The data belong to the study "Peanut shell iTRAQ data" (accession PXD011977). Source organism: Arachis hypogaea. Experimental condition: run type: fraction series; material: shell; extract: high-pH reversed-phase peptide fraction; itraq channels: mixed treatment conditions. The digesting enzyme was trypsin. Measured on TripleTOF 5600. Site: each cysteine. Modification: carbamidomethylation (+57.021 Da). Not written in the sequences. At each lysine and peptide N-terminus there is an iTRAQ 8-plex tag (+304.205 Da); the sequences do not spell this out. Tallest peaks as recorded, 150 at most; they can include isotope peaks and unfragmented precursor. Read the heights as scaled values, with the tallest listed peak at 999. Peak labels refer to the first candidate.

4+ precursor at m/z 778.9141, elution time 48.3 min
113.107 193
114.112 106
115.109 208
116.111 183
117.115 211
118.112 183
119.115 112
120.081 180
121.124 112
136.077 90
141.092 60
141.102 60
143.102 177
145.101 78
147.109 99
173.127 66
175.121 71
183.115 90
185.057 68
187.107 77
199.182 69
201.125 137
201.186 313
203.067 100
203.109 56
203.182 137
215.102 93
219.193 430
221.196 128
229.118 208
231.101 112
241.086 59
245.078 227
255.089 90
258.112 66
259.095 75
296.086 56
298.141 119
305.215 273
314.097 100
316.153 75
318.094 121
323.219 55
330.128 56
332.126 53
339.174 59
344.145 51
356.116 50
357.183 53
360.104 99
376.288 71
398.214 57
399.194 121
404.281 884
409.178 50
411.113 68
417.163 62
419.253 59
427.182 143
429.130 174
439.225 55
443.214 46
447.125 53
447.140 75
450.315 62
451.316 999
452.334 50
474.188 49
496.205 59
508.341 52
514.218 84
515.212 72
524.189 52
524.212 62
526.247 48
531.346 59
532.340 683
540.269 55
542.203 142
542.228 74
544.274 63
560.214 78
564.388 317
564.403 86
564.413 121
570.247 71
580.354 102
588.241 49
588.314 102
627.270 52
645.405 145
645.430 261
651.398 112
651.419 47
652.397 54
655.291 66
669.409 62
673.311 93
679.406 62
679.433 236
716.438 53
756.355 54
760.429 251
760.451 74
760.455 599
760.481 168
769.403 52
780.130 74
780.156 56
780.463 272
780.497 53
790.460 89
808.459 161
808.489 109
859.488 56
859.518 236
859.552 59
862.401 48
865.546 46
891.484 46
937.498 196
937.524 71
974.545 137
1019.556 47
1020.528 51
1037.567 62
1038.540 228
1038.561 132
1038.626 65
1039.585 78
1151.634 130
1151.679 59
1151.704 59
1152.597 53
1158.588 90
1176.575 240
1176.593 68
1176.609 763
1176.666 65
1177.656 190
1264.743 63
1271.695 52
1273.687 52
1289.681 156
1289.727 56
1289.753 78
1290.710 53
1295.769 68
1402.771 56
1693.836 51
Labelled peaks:
451.316  y1 +K
564.403  y2 +L
679.433  y3 +D
808.459  y4 +E
937.524  y5 +E
1038.561  y6 +T
1151.634  y7 +L
1264.743  y8 +L
404.281  b1 +V
532.340  b2 +Q
645.430  b3 +I
760.451  b4 +D
859.518  b5 +V
974.545  b6 +D
1176.609  b8 +SD
1289.681  b9 +L
1402.771  b10 +I
790.460  y4-H2O
1693.836  y12-NH3
1158.588  b8-H2O
1271.695  b9-H2O
376.288  a1
298.141  int SDL-H2O
316.153  int SDL
318.094  int DSD
330.128  int DVD
360.104  int DED
417.163  int DVDS
443.214  int IDVD
305.215  whole tag
113.107  tag reporter
114.112  tag reporter
115.109  tag reporter
116.111  tag reporter
117.115  tag reporter
118.112  tag reporter
119.115  tag reporter
Potential peptides:
#1 VQIDVDSDLIDEDSLLTEEDLK [very high, 99%]
Mods: only the fixed ones | Chemical formula: C120[13C]14H222N30[15N]2O51 | Mass error: +3.2 ppm | Matched intensity: 40% | Backbone bonds with an ion: 17 of 21 | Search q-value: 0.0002 | Protein: Anamorsin homolog (Ahy_A03g016483, A0A445E3L1) | Protein's organism: Arachis hypogaea | Measured neutral mass: 3111.627 Da